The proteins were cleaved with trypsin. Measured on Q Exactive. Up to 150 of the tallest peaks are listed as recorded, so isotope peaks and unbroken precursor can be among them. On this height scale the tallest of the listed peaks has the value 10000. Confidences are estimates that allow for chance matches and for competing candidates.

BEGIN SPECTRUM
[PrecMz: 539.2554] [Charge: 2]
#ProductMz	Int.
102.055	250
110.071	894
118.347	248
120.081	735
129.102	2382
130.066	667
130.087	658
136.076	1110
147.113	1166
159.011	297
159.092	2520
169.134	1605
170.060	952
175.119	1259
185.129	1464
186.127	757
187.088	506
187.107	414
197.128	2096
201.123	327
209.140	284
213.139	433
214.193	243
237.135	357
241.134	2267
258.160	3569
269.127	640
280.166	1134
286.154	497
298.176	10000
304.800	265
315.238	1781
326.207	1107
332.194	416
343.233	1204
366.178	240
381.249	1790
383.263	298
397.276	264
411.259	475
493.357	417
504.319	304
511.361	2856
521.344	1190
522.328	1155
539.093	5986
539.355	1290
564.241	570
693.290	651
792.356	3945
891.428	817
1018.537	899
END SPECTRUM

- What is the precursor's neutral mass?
  1076.496 Da, found by subtracting 1.00728 from the m/z and multiplying the difference by 2.

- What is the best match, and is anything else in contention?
  WVVEEMER
Match probability: 0.99

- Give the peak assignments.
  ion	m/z
E immonium	102.06
W immonium	159.09
y1	175.12
a2	258.16
b2	286.15
y4	564.24
y5	693.29
y6	792.36
y7	891.43

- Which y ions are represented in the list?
  y1, y4, y5, y6 and y7.

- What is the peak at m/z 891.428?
  The peak at m/z 891.428 is y7: the last 7 residues (VVEEMER), charge 1+.

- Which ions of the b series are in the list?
  b2.